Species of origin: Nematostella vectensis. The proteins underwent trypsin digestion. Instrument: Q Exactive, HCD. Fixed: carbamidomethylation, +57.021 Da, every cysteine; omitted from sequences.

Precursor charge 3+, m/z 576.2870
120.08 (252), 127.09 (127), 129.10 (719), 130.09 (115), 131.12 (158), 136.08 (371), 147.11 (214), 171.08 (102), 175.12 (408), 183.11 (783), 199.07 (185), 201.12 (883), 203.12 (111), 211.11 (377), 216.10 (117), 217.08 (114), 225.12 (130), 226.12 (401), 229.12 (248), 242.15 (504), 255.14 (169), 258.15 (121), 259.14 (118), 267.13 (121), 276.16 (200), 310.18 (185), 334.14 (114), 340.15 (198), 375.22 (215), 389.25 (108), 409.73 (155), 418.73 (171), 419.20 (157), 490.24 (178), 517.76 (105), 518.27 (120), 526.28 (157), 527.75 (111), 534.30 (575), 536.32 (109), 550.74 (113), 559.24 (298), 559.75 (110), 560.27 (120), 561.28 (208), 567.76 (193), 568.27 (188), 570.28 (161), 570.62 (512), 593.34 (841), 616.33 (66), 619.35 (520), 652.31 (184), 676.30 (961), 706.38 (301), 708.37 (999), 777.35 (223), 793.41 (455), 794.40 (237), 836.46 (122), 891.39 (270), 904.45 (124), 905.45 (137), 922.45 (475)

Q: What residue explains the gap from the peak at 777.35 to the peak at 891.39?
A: The residue mass of asparagine (N) is 114.04, which matches the gap of 114.04.

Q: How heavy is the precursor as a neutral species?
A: Take the m/z, subtract 1.00728, multiply what remains by 3, and you get 1725.839 Da.

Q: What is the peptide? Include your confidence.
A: RFDAADTNKDGFLTR
Confidence: 99%

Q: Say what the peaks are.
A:
120.08: immonium F
175.12: y1
259.14: y2-NH3
334.14: internal-FDA
389.25: y3
418.73: y7++
419.20: b3
490.24: b4
517.76: y9-NH3++
518.27: y9-NH3++ isotope
526.28: y9++
536.32: y4
559.24: b10-NH3++
561.28: b5
567.76: b10++
570.28: precursor-H2O+++
570.62: precursor-NH3+++
593.34: y5
676.30: b6
708.37: y6
777.35: b7
836.46: y7
891.39: b8
Probably co-isolated: EVESSPFVEK (2+, m/z 575.78): y1 147.11, b2 229.12, y2 276.16, y3 375.22, y5 619.35, y6 706.38, y7 793.41, y8 922.45